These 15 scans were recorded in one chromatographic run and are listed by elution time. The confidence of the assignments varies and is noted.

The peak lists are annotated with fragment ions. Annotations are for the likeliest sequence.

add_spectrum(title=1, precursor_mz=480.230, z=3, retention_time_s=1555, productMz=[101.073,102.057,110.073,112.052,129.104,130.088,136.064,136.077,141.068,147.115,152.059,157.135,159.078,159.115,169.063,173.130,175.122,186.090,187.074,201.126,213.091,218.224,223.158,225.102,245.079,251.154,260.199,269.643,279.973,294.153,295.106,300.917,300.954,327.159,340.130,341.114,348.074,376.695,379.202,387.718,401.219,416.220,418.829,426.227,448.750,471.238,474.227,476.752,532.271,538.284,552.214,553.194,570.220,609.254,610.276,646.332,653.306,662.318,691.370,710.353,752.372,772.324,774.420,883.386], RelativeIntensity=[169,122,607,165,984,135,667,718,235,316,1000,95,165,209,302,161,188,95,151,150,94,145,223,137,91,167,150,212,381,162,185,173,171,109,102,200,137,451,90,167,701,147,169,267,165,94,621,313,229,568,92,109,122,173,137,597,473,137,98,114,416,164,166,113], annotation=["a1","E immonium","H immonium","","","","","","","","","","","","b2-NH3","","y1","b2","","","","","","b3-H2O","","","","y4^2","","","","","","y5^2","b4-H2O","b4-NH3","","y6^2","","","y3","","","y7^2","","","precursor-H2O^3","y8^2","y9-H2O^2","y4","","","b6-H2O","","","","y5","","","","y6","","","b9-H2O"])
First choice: QGGDETVVDHPER, confident

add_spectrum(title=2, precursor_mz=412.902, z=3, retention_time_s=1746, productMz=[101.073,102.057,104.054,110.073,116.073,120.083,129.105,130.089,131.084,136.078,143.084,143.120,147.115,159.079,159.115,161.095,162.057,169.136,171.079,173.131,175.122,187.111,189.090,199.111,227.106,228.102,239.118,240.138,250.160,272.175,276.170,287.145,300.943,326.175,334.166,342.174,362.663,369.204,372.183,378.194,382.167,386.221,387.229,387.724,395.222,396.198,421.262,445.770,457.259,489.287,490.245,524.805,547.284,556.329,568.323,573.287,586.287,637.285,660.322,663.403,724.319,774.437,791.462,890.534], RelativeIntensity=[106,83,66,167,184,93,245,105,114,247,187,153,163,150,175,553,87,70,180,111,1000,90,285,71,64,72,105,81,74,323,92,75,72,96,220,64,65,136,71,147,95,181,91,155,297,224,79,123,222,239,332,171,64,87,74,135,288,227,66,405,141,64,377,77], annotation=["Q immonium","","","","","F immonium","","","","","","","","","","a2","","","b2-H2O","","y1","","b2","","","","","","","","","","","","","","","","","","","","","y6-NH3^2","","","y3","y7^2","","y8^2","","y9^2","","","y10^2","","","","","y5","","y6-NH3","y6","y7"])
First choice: TSASVQGK(+57.02)FVR, likely

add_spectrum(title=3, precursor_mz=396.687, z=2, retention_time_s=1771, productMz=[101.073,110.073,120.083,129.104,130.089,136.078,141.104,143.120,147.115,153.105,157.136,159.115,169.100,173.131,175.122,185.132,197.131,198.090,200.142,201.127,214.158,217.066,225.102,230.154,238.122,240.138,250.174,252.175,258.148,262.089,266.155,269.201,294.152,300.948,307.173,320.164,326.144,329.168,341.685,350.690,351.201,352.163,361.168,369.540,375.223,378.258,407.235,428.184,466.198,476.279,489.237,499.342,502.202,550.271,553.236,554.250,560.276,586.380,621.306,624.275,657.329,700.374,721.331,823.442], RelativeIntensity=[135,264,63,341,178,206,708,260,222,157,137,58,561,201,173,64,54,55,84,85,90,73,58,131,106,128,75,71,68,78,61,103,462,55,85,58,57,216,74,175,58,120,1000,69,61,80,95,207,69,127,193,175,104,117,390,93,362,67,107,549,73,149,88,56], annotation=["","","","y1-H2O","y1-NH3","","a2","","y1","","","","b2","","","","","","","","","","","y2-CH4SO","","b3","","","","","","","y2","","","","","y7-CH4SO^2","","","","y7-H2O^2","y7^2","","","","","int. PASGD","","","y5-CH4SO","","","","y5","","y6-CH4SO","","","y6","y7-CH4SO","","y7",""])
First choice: APASGDM(+15.99)K, confident

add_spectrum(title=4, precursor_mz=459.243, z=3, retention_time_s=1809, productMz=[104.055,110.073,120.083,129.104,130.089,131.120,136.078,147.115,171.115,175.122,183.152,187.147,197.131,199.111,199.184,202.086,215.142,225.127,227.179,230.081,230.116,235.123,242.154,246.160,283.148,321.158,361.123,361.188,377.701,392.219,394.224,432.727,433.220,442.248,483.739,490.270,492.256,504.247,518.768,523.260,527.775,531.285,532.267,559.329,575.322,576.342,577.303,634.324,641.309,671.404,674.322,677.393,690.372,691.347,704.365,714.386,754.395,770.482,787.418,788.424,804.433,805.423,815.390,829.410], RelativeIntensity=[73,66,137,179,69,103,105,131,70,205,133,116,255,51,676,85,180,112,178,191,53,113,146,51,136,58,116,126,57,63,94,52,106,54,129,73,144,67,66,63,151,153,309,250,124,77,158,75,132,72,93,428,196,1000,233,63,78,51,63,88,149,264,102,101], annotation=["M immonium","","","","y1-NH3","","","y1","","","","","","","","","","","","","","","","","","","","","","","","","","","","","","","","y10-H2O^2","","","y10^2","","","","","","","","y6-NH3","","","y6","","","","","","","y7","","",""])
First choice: GAAIGDSLANIMN(+0.98)K, unlikely; GAAIGDSLAN(+0.98)IMNK, unlikely
Same sequence; the site is what is uncertain.

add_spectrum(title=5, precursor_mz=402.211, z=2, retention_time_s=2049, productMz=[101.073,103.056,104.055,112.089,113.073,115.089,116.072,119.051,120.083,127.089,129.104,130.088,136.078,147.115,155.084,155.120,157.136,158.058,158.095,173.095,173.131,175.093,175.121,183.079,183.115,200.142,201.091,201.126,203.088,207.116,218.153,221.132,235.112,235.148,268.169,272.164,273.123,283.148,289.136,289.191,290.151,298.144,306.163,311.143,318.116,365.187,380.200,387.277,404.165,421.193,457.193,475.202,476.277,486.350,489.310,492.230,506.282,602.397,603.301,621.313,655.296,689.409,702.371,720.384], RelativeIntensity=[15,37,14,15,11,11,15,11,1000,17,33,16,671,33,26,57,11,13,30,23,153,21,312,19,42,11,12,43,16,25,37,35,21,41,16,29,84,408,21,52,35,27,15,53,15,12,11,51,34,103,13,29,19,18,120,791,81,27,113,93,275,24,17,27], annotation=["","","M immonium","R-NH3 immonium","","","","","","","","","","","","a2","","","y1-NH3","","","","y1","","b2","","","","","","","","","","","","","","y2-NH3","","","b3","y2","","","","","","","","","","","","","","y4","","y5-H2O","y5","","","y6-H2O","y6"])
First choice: T(-18.01)VDSLMR, likely; TVD(-18.01)SLMR, unlikely
Same sequence; the site is what is uncertain.

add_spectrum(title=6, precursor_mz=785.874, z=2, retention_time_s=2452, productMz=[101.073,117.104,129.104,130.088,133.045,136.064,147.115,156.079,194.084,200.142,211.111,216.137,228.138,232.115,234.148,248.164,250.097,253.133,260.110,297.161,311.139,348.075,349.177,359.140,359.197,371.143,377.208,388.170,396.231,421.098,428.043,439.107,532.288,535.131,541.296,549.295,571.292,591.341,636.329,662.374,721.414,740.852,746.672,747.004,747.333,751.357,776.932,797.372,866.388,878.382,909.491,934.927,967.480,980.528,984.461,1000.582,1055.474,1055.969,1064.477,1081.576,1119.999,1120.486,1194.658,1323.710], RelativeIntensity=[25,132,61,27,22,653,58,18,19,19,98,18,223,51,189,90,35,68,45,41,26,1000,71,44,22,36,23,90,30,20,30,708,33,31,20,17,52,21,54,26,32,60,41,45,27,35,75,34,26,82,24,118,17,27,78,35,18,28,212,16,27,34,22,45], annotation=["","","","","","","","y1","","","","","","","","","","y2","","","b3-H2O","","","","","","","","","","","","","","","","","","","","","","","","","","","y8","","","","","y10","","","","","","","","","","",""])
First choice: EAQSSTGIGEGVAMPH, unlikely

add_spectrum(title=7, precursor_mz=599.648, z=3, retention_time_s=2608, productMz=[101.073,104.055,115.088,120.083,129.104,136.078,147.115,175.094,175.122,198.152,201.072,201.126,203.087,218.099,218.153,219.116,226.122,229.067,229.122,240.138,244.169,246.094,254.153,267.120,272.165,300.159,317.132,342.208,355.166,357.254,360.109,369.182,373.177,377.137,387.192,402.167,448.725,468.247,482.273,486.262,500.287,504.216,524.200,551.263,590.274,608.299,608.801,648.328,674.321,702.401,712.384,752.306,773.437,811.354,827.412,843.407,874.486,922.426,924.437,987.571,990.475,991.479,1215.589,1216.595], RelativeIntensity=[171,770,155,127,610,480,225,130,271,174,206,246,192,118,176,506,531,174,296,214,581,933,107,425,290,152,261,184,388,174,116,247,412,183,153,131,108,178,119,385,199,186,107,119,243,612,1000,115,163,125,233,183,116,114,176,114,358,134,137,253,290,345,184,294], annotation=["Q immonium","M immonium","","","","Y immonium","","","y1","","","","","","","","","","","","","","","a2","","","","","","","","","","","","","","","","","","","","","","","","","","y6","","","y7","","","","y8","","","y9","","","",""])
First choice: YMSDAQIITAGDNLKR picked at isotope +1, probable

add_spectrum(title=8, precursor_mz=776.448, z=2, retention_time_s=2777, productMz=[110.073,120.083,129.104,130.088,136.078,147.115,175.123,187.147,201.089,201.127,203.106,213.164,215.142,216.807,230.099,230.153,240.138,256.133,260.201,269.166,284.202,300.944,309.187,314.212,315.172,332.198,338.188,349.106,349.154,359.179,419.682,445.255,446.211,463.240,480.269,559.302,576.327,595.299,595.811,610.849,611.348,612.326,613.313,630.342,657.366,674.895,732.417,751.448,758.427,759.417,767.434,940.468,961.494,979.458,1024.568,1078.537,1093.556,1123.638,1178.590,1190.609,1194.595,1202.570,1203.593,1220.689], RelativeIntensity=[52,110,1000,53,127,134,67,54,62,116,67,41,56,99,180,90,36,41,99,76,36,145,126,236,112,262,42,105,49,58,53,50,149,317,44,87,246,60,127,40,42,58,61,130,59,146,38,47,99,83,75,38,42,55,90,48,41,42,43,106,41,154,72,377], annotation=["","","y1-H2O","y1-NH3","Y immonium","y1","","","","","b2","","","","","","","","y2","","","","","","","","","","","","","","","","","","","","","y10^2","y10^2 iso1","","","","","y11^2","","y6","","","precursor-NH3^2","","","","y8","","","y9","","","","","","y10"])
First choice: TTKPVC(+57.02)ITYNLLK picked at isotope +1, confident

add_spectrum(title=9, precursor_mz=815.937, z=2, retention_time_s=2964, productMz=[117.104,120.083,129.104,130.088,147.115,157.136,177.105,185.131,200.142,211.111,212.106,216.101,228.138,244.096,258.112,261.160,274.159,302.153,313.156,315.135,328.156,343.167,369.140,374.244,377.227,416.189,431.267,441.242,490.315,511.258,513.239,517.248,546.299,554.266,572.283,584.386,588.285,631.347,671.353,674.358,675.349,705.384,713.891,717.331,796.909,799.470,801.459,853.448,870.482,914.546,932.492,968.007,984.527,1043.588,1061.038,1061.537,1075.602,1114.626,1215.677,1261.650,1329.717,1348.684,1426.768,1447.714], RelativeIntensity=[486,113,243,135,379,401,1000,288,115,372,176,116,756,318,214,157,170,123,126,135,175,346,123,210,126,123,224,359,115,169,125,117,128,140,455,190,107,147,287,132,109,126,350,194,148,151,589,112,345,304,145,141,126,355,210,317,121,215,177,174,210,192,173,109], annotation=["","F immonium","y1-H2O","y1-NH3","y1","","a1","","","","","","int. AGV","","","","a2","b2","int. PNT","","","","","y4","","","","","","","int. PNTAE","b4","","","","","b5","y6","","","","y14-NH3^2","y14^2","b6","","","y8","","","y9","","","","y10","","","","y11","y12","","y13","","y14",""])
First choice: (+57.02)-FPNTAEIGLEQAGVK, probable

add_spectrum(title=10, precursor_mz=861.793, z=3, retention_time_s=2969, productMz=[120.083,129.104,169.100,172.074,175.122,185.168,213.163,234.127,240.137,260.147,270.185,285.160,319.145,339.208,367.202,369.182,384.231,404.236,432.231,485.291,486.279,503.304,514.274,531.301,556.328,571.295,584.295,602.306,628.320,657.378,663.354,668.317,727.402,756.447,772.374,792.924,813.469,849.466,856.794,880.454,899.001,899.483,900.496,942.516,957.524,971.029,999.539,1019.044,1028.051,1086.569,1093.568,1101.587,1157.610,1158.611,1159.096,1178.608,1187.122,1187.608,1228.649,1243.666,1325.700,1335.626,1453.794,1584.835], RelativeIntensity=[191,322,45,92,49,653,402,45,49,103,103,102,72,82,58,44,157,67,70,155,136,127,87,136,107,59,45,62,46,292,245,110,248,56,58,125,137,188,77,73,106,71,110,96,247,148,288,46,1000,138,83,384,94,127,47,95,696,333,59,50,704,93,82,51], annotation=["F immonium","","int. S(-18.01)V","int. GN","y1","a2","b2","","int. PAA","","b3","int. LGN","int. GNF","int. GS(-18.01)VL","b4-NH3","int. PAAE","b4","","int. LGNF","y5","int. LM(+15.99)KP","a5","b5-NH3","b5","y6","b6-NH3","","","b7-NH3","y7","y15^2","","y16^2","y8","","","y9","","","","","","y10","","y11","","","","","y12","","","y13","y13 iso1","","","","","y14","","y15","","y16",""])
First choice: VLGNFGGGS(-18.01)VLM(+15.99)KPAAEGSGVTAGGPVR, likely

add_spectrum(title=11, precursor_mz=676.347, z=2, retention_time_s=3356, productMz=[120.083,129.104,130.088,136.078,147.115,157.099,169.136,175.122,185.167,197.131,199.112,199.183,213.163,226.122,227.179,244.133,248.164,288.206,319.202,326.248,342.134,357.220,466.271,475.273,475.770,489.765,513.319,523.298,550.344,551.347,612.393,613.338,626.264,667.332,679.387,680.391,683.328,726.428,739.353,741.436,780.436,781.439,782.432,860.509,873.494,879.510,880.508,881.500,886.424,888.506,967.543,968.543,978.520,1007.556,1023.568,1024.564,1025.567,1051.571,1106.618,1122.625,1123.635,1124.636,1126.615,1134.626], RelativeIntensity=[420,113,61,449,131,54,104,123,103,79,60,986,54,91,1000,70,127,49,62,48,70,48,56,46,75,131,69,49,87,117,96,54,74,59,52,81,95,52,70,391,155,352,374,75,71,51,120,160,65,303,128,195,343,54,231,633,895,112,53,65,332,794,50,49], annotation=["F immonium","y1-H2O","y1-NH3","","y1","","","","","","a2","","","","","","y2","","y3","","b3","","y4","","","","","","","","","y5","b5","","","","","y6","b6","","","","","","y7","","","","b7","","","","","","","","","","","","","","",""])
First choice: PEDHFIFFATK, probable

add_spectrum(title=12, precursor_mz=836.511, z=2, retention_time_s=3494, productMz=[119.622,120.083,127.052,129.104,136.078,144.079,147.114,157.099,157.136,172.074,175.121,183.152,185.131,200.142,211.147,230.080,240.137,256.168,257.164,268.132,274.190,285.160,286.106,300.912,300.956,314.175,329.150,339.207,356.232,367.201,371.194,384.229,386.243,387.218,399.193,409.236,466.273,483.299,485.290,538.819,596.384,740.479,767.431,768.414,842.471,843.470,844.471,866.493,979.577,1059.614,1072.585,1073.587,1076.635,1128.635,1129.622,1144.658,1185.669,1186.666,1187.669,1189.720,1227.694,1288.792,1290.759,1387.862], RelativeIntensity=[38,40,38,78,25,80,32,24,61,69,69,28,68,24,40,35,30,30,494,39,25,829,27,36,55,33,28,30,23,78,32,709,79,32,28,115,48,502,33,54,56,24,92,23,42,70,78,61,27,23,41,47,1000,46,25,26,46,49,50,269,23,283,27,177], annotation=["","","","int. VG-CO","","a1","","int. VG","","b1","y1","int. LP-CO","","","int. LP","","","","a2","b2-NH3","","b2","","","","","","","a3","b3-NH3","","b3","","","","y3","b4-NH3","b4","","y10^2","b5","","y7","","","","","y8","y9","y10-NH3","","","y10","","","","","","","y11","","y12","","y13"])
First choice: (+57.02)-NLVVLPIVGSTIPHR, likely

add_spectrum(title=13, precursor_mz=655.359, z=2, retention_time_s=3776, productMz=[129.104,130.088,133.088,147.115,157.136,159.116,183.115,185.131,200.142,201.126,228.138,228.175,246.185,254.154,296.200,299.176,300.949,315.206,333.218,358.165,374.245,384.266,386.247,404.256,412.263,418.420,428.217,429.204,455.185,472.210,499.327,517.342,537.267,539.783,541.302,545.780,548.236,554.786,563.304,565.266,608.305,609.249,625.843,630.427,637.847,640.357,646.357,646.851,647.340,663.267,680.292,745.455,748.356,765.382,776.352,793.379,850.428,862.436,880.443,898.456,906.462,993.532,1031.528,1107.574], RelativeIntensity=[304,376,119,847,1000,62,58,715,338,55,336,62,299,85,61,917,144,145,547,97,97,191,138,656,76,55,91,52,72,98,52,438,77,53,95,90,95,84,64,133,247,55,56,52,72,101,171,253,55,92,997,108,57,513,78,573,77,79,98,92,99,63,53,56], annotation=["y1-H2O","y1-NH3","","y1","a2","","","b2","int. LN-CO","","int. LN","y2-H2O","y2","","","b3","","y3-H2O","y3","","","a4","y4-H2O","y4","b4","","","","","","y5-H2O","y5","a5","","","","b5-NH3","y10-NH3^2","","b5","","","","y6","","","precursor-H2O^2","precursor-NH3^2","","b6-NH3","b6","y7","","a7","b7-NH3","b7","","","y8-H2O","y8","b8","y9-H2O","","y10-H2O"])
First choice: ALNIEDIIASVK + an aluminium ion in place of three protons (+23.958 Da) (site open), probable

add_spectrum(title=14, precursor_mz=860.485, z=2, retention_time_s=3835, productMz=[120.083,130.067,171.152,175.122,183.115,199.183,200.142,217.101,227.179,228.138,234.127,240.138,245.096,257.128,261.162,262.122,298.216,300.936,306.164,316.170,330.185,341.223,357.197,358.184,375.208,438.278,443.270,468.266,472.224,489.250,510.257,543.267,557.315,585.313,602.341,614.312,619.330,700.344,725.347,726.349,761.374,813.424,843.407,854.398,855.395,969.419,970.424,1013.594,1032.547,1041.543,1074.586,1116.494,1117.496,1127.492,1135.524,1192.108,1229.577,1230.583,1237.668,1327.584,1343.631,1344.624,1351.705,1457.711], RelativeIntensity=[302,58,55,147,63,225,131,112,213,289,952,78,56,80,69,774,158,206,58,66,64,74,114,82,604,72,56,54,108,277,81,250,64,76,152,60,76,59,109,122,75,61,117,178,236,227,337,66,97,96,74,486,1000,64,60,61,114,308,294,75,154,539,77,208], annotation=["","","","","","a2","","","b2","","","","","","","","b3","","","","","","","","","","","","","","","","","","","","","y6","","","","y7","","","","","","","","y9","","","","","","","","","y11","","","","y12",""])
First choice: LIAANPVDILSYATMK, probable

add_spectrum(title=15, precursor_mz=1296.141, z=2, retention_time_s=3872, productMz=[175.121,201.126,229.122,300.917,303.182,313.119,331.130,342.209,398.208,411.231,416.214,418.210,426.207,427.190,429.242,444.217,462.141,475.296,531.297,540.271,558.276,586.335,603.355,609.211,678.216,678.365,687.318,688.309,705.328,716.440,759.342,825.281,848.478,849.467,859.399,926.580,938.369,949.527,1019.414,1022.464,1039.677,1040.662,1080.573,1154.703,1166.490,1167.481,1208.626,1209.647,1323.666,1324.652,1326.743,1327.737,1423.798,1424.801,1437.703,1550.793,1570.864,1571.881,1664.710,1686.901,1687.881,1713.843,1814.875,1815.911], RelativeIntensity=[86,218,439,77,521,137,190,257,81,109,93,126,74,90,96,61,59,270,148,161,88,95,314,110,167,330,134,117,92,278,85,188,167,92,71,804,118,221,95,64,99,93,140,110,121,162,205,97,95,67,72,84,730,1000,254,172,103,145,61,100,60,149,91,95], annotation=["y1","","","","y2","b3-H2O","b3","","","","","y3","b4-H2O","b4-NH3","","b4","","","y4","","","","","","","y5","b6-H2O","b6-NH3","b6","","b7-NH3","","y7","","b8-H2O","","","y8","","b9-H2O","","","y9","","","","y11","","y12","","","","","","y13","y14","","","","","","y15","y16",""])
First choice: ESNINFATYLNDGAMTGIFLDQR picked at isotope +1, confident

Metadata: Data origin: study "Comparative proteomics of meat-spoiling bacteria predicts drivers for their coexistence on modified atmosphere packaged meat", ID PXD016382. The sample: material: bacterial cells; medium: meat simulation medium; time: exponential growth phase. Protein digestion was performed with trypsin. Acquisition details: instrument Q Exactive HF-X, fragmentation HCD.